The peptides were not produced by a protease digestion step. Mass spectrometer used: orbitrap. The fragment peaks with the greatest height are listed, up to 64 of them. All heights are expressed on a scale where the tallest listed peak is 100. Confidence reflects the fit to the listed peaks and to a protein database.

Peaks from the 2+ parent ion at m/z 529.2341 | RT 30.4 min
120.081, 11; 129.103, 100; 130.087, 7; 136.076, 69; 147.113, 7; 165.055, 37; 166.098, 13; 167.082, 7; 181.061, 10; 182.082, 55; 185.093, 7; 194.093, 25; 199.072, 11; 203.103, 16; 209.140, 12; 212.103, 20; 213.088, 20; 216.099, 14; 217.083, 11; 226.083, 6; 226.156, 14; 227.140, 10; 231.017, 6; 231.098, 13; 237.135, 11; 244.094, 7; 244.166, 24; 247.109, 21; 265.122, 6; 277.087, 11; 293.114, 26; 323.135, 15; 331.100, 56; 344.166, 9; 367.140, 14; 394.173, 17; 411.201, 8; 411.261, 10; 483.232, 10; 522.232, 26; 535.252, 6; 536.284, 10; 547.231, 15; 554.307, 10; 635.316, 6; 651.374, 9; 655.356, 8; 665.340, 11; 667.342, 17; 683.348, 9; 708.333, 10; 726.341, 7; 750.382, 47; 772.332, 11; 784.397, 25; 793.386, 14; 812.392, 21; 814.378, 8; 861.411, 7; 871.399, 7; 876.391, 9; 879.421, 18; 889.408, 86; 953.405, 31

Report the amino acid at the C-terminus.
Y (tyrosine).

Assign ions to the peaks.
136.076  Imm-Y
182.082  y1
216.099  a2
226.083  b2-H2O
244.094  b2
293.114  y2-H2O
483.232  b4-CH4SO
547.231  b4
667.342  y5
683.348  b6-CH4SO
750.382  y6-CH4SO
812.392  b7-CH4SO
814.378  y6
876.391  b7
879.421  y7-CH4SO

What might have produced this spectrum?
{"NEM[Oxidation]RVTEY": "almost certain, 98%"}